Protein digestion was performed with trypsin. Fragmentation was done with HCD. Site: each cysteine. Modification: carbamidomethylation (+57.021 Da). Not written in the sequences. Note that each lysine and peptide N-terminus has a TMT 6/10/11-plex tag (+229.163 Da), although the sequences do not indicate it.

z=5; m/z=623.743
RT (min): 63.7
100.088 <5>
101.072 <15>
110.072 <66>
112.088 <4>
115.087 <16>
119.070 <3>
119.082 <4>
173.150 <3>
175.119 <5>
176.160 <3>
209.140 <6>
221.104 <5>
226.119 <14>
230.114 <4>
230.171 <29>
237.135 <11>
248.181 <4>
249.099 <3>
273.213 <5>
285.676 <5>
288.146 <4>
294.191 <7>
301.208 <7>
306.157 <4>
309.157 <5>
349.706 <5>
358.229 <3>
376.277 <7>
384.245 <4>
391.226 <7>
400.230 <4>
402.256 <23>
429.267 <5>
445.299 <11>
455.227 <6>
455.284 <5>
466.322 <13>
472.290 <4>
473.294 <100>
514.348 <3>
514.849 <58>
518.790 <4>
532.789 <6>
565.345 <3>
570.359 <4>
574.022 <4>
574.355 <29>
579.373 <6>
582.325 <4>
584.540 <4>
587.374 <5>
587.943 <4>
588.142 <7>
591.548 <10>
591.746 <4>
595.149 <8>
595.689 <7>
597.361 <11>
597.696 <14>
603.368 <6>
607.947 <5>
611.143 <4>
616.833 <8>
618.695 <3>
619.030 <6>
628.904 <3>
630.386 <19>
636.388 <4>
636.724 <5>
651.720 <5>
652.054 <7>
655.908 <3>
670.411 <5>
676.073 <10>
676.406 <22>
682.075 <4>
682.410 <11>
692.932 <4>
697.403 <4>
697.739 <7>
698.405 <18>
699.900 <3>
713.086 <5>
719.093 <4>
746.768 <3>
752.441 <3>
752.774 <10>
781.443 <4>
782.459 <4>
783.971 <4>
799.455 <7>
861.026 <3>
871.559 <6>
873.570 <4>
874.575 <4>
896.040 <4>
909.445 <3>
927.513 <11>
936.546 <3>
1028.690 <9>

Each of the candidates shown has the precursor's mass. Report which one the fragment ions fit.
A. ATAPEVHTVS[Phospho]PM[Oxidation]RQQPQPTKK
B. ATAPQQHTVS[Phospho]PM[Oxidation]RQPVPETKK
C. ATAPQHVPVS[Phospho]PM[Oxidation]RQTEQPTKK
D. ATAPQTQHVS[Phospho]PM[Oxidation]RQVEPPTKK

D, ATAPQTQHVS[Phospho]PM[Oxidation]RQVEPPTKK. How many b and y ions does each candidate match? 6 for A, 10 for B, 6 for C and 16 for D.

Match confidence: 99%
What each peak is: 101.07 -> imm Q | 110.07 -> imm H | 112.09 -> imm R-NH3 | 209.14 -> internal-HV-CO | 226.12 -> internal-PQ | 230.11 -> internal-QT | 230.17 -> intact tag | 237.14 -> internal-HV | 273.21 -> a1 | 301.21 -> b1 | 376.28 -> y1 | 384.25 -> b2-H2O | 402.26 -> b2 | 445.30 -> a3 | 455.23 -> internal-PQTQ | 455.28 -> b3-H2O | 466.32 -> y4++ | 473.29 -> b3 | 514.85 -> y5++ | 532.79 -> b8++ | 579.37 -> y6++ | 582.33 -> b9++ | 595.69 -> y11+++ | 616.83 -> b10-H3PO4++ | 628.90 -> y7++ | 670.41 -> a5 | 692.93 -> y8++ | 698.41 -> b5 | 781.44 -> b6-H2O | 799.46 -> b6 | 927.51 -> b7 | 1028.69 -> y5